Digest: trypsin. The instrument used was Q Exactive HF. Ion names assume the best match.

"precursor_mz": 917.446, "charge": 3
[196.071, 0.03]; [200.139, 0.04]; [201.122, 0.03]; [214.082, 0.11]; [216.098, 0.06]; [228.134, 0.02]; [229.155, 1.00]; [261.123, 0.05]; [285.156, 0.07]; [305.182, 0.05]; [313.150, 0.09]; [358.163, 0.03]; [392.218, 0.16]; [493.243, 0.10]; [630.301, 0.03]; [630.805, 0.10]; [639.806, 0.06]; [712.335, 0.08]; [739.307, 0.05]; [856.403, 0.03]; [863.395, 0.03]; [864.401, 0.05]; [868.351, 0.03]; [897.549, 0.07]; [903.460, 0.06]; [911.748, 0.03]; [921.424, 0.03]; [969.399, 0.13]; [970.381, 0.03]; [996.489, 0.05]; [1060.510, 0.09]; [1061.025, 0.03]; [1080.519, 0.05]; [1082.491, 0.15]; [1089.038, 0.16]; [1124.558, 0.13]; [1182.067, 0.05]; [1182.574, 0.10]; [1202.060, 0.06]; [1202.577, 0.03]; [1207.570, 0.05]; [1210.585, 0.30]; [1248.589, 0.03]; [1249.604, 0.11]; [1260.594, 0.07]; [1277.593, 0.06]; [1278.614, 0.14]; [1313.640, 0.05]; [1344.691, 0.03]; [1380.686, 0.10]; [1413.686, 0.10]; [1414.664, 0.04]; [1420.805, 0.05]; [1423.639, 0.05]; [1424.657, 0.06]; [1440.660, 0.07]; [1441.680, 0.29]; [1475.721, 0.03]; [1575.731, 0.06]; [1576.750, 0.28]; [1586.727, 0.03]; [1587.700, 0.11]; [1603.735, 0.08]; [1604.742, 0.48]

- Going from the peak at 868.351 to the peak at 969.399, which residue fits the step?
  Delta = 101.048; match: threonine (T) (residue mass 101.048).

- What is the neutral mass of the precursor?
  2749.316 Da, obtained as 3 × (m/z − 1.00728).

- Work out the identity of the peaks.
  200.14 [y2-H2O+], 201.12 [y2-NH3+], 214.08 [b3-H2O+], 305.18 [y3+], 313.15 [b4-H2O+], 493.24 [y5+], 739.31 [y7+], 868.35 [y8+], 903.46 [y16++], 911.75 [precursor-NH3+++], 969.40 [y9+], 996.49 [y18++], 1060.51 [y20++], 1080.52 [y21-NH3++], 1082.49 [y10+], 1089.04 [y21++], 1124.56 [y22++], 1182.07 [y23++], 1182.57 [y23++ isotope], 1202.06 [y24-NH3++], 1210.59 [y24++], 1313.64 [b15+]

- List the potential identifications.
  GSSVGDAGGAADRVLNQLLTEMDGMSAK
Certainty: 0.99

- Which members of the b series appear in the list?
  b15.